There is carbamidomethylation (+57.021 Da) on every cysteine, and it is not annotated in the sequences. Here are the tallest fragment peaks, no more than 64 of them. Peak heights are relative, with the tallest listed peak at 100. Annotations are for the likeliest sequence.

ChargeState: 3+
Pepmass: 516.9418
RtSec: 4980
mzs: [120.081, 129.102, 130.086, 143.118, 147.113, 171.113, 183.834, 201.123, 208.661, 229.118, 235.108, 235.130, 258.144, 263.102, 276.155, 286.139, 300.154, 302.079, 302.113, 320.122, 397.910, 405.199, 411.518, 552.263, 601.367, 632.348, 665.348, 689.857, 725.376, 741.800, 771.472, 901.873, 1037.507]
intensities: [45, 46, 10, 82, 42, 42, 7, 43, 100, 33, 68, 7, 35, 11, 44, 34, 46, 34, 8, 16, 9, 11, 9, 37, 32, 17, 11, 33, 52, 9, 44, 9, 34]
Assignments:
147.113: y1
276.155: y2
405.199: y3
552.263: y4
665.348: y5
1037.507: y8
632.348: y10(2+)
689.857: y11(2+)
725.376: y12(2+)
171.113: b2
286.139: b3
129.102: y1-18
130.086: y1-17
143.118: a2
258.144: a3
201.123: int. DL-28
229.118: int. DL
300.154: int. ADL
120.081: immonium F
Best hit: VADLLDKEIFEEK [firm, 99%]
Modifications: none; Calculated mass: 1547.8083 Da; Mass error: -3.0 ppm; Explained intensity: 66%; Backbone bonds with an ion: 9 of 12; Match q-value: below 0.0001; Protein match: Adenylosuccinate synthetase (purA, A0A3Q8CWR7); Position in protein: 147-159; Organism: Liquorilactobacillus hordei; Neutral mass: 1547.804 Da

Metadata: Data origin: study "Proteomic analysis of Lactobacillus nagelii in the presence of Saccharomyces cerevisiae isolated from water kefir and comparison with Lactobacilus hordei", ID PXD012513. Sample conditions: organism: Liquorilactobacillus hordei; strain: TMW 1.1822; material: whole culture cells; treatment: none (single culture); time: 10 hour; medium: water kefir medium. Enzyme: trypsin. Instrument: Q Exactive HF; fragmentation: HCD.